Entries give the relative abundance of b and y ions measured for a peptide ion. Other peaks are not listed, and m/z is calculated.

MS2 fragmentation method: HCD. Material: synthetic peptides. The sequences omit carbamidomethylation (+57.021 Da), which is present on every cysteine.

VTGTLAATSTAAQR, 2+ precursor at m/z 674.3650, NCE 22
[175.119,6] "y1"
[201.123,13] "b2"
[258.145,2] "b3"
[303.178,7] "y2"
[359.193,19] "b4"
[374.215,13] "y3"
[445.252,13] "y4"
[472.277,26] "b5"
[495.272,2] "y10++"
[543.314,26] "b6"
[545.796,2] "y11++"
[546.299,20] "y5"
[574.307,17] "y12++"
[614.351,21] "b7"
[624.831,13] "y13++"
[633.331,39] "y6"
[715.398,8] "b8"
[734.379,69] "y7"
[802.430,3] "b9"
[805.416,93] "y8"
[876.453,100] "y9"
[903.478,2] "b10"
[974.515,3] "b11"
[989.537,31] "y10"
[1045.552,2] "b12"
[1090.585,4] "y11"
[1147.607,19] "y12"
[1173.611,2] "b13"

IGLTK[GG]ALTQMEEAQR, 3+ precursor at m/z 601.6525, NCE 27
[171.113,18] "b2"
[175.119,15] "y1"
[284.197,8] "b3"
[303.178,8] "y2"
[374.215,20] "y3"
[382.174,9] "y6++"
[385.245,8] "b4"
[446.203,8] "y7++"
[456.779,8] "b8++"
[496.727,10] "y8++"
[503.257,40] "y4"
[520.809,8] "b9++"
[586.329,7] "b10++"
[627.382,8] "b5"
[632.300,78] "y5"
[698.420,27] "b6"
[709.856,19] "y11++"
[715.371,3] "b12++"
[760.380,34] "y12++"
[763.340,100] "y6"
[811.504,27] "b7"
[816.922,16] "y13++"
[845.433,47] "y14++"
[891.399,39] "y7"
[912.551,12] "b8"
[992.447,31] "y8"
[1040.610,11] "b9"
[1105.531,11] "y9"
[1176.568,13] "y10"

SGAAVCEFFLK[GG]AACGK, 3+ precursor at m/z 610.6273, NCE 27
[145.061,42] "b2"
[147.113,9] "y1"
[204.134,14] "y2"
[216.098,56] "b3"
[287.135,36] "b4"
[364.165,21] "y3"
[374.692,17] "y6++"
[386.203,17] "b5"
[431.234,16] "y7++"
[435.202,30] "y4"
[504.768,13] "y8++"
[506.239,55] "y5"
[578.303,9] "y9++"
[642.824,7] "y10++"
[675.277,3] "b7"
[722.839,100] "y11++"
[748.377,45] "y6"
[772.373,69] "y12++"
[807.892,55] "y13++"
[822.345,7] "b8"
[843.411,20] "y14++"
[861.461,33] "y7"
[871.921,11] "y15++"
[969.413,5] "b9"
[1008.530,34] "y8"
[1155.598,20] "y9"
[1284.641,12] "y10"
[1444.671,4] "y11"

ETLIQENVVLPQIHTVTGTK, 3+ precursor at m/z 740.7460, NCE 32
[147.113,11] "y1"
[231.098,22] "b2"
[305.182,3] "y3"
[344.182,30] "b3"
[372.206,3] "y7++"
[406.230,8] "y4"
[457.266,2] "b4"
[505.298,4] "y5"
[541.304,70] "y10++"
[597.846,22] "y11++"
[606.346,12] "y6"
[647.380,11] "y12++"
[743.405,22] "y7"
[753.936,8] "y14++"
[818.457,8] "y15++"
[856.489,11] "y8"
[882.486,5] "y16++"
[927.478,3] "b8"
[939.028,4] "y17++"
[984.547,4] "y9"
[1081.600,100] "y10"
[1194.684,31] "y11"
[1293.753,13] "y12"

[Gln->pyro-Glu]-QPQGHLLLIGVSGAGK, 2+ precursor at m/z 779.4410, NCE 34
[147.113,14] "y1"
[204.134,48] "y2"
[209.092,3] "b2"
[275.171,19] "y3"
[332.193,33] "y4"
[337.151,13] "b3"
[394.172,3] "b4"
[419.225,58] "y5"
[435.745,2] "b8++"
[492.287,3] "b9++"
[518.293,9] "y6"
[520.798,3] "b10++"
[531.231,100] "b5"
[575.315,56] "y7"
[582.859,6] "y12++"
[611.369,2] "y13++"
[644.315,69] "b6"
[688.399,30] "y8"
[757.399,69] "b7"
[801.483,27] "y9"
[870.483,54] "b8"
[914.567,32] "y10"
[983.567,24] "b9"
[1027.651,24] "y11"
[1040.589,26] "b10"
[1139.657,7] "b11"
[1164.710,3] "y12"
[1221.731,3] "y13"
[1226.689,2] "b12"
[1283.711,3] "b13"
[1354.748,3] "b14"
[1411.769,1] "b15"

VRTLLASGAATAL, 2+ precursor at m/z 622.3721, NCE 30
[132.102,34] "y1"
[203.139,78] "y2"
[304.187,18] "y3"
[399.745,14] "b8++"
[435.264,100] "b9++"
[470.309,13] "b4"
[470.782,21] "b10++"
[521.306,30] "b11++"
[556.825,10] "b12++"
[583.393,34] "b5"
[654.430,46] "b6"
[741.462,28] "b7"
[798.483,67] "b8"
[869.520,77] "b9"
[940.557,95] "b10"
[1041.605,61] "b11"
[1112.642,30] "b12"

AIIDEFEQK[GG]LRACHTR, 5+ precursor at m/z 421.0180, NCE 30
[175.119,9] "y1"
[185.128,28] "b2"
[207.116,3] "y3++"
[276.167,5] "y2"
[400.701,25] "y6++"
[413.239,10] "b4"
[457.243,49] "y7++"
[520.600,13] "y11+++"
[578.312,52] "y8++"
[642.341,83] "y9++"
[644.293,4] "y5"
[689.350,13] "b6"
[706.862,100] "y10++"
[780.397,89] "y11++"
[844.918,7] "y12++"
[902.431,7] "y13++"

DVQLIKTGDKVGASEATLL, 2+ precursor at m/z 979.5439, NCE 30
[215.103,20] "b2"
[245.186,7] "y2"
[343.161,100] "b3"
[346.234,2] "y3"
[456.245,78] "b4"
[569.329,24] "b5"
[751.925,2] "y15++"
[761.404,3] "y8"
[771.412,4] "b15++"
[798.472,14] "b7"
[806.931,12] "b16++"
[855.493,4] "b8"
[857.455,14] "b17++"
[872.496,5] "y17++"
[913.997,11] "b18++"
[970.520,20] "b9"
[988.567,7] "y10"
[1098.615,6] "b10"
[1160.616,5] "y12"
[1197.684,8] "b11"
[1254.705,2] "b12"
[1261.663,12] "y13"
[1325.742,6] "b13"
[1389.758,19] "y14"
[1502.842,9] "y15"
[1612.854,4] "b16"
[1615.927,3] "y16"